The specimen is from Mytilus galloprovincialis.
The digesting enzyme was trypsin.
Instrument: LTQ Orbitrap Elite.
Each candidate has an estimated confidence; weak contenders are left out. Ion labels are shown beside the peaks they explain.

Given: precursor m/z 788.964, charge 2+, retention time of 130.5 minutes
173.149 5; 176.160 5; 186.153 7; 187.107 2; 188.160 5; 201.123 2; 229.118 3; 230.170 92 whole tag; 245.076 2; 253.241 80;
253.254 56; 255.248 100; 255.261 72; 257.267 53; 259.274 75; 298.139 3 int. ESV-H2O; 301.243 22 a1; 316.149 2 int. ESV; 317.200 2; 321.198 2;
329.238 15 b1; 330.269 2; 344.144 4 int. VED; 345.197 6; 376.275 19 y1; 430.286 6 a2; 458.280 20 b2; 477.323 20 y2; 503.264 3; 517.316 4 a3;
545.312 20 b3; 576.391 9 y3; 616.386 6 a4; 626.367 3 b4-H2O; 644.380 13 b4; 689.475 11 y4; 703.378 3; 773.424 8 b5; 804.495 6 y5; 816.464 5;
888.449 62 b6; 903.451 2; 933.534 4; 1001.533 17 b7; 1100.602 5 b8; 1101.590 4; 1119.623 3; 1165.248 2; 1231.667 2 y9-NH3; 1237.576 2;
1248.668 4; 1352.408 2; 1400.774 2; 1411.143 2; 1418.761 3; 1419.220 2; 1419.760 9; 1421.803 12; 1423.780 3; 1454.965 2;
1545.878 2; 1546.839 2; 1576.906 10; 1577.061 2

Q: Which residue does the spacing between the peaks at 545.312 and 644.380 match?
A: gap=99.068; residue=valine (V); residue mass=99.068

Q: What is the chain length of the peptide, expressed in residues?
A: Residue count: 10.

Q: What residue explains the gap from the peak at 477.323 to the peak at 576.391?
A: A residue mass of 99.068, that of valine (V), matches the observed gap of 99.068.

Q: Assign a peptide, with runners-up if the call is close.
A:
1) (+229.16)-VESVEDLVTK(+229.16) [confident]

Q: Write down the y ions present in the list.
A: y1, y2, y3, y4 and y5.

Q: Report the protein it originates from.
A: Electron transfer flavoprotein subunit beta (MGAL_10B014513, A0A8B6FWX7), residues 332 to 341.